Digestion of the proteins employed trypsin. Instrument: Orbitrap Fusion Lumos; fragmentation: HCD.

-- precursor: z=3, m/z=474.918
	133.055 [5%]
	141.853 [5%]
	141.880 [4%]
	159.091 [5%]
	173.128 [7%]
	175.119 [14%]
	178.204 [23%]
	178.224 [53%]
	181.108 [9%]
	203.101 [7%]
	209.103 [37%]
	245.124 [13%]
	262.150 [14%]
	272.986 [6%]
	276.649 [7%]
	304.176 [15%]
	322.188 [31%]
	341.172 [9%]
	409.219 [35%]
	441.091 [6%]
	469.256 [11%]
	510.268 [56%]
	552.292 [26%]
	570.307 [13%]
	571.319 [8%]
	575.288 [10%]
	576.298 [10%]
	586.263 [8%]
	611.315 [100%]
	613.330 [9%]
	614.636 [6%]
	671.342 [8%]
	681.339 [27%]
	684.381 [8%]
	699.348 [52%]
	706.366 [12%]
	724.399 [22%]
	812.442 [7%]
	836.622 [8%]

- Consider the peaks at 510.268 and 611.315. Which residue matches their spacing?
  With a residue mass of 101.048, threonine (T) matches the gap of 101.047.

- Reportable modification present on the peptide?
  No modification to report.

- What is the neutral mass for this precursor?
  1421.732 Da, from (m/z − 1.00728) × 3.

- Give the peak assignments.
  175.119  y1 +R
262.150  y2 +S
409.219  y3 +F
510.268  y4 +T
611.315  y5 +T
724.399  y6 +I
209.103  b2 +HA
322.188  b3 +I
469.256  b4 +F
570.307  b5 +T
699.348  b6 +E
245.124  y2-17
304.176  b3-18
552.292  b5-18
276.649  b5-18(2+)
681.339  b6-18
341.172  b6-18(2+)
181.108  a2
203.101  internal-TT

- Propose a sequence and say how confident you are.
  HAIFTEITTFSR (prob. 99%)

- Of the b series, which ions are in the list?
  b2, b3, b4, b5 and b6.

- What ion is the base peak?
  At m/z 611.315 the ion is y5, which denotes the last 5 residues (TTFSR), charge 1+.

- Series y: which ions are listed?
  y1, y2, y3, y4, y5 and y6.